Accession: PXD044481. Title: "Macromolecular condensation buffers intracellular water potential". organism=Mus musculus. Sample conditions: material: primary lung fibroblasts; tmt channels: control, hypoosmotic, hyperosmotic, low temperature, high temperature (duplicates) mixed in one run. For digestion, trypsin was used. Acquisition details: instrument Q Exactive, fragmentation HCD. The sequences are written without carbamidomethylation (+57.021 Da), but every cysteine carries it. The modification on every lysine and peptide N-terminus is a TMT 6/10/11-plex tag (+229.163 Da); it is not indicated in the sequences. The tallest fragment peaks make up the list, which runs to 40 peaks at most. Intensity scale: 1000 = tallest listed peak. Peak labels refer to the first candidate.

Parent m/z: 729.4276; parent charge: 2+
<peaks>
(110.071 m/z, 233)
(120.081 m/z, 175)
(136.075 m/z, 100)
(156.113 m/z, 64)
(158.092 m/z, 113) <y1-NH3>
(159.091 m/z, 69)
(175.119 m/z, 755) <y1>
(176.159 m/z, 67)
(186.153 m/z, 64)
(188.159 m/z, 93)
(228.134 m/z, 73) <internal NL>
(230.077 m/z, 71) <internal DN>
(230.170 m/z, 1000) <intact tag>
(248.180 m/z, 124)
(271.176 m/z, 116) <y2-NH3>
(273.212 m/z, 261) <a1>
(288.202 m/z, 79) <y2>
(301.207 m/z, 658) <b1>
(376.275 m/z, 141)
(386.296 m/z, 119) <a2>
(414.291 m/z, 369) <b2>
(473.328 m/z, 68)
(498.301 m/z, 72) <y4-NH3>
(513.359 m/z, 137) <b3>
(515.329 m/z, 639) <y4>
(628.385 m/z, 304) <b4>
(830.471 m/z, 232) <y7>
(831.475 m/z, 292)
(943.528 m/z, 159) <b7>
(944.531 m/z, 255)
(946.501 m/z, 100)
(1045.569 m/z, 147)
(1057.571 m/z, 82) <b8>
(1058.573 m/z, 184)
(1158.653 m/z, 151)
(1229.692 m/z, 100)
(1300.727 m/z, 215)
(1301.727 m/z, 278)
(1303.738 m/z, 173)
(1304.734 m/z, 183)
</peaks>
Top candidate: AIVDTVDNLLR
Confidence: 99%
Elemental formula: C61[13C]4H113N16[15N]O20
Calculated mass: 1456.8452 Da
Precursor error: -3.1 ppm
Share of listed intensity explained: 62%
Cleavages seen: 8 of 10
Source protein: Adhesion G protein-coupled receptor L2 (Adgrl2, Q8JZZ7)
Organism: Mus musculus